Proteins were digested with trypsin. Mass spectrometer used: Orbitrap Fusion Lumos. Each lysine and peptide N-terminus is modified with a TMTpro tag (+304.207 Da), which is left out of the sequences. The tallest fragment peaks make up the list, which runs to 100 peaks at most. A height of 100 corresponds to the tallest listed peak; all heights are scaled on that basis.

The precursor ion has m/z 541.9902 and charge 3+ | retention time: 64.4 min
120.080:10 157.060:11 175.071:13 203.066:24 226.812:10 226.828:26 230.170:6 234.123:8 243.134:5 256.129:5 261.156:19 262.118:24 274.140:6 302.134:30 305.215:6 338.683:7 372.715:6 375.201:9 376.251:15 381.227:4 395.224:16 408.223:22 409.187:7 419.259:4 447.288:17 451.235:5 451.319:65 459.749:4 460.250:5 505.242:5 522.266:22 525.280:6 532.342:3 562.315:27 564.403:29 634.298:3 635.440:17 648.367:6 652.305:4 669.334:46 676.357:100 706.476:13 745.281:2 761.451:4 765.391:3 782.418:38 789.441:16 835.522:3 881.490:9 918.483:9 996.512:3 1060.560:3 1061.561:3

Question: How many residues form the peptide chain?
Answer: Residue count: 10.

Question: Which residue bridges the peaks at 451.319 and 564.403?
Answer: The distance between the peaks is 113.084, which fits the residue mass of leucine or isoleucine (L/I), 113.084.

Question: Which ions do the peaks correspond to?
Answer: {"451.32": "y1", "564.40": "y2", "635.44": "y3", "706.48": "y4", "835.52": "y5", "376.25": "b1", "447.29": "b2", "562.32": "b3", "676.36": "b4", "789.44": "b5", "918.48": "b6", "1060.56": "b8", "648.37": "a4", "761.45": "a5", "243.13": "internal LE", "305.22": "whole tag", "1061.56": "b8 iso1"}

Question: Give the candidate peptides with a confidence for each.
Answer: AADNLEAAIK
Reliability: firm, 99%
Other contenders: none in contention

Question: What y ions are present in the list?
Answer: y1, y2, y3, y4 and y5.

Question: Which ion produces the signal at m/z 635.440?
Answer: m/z: 635.440 | Ion: y3 | Description: the last 3 residues (AIK), charge 1+